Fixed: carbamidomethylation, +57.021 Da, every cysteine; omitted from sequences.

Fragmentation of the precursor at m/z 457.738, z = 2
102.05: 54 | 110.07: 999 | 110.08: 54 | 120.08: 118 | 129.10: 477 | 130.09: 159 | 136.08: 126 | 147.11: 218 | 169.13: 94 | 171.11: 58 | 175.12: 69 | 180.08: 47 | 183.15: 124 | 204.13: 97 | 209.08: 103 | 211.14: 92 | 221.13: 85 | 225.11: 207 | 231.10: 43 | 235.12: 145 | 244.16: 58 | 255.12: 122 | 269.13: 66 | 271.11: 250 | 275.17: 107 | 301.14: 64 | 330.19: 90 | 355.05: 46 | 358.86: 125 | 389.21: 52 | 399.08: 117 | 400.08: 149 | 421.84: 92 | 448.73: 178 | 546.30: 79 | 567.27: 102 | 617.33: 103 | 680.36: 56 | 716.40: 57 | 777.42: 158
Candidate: HPLYEAGK
Certainty: 0.90
Other candidates: none in contention
Chemical formula: C42H63N11O12 | Calculated monoisotopic mass: 913.4658 Da | Matched intensity: 59% | Cleavages seen: 6 of 7 | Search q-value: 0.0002 | Observed mass: 913.461 Da | Order not shown by the fragments: Y4-E5
Peaks accounted for: H immonium 110.07; y1-H2O 129.10; y1 147.11; p-H2O(2+) 448.73; y1-NH3 130.09; y7 777.42; b2 235.12; Y immonium 136.08; PL-CO internal 183.15; y3 275.17; y5 567.27; y2 204.13; PL internal 211.14; b3-H2O 330.19; y6 680.36; E immonium 102.05; y7(2+) 389.21

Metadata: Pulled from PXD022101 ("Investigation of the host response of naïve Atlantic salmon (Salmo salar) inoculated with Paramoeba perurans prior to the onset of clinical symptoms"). Taxon: Salmo salar. Sample conditions: material: blood serum. Enzymatic digestion was performed using trypsin. Note that the data were acquired on Q Exactive with HCD fragmentation.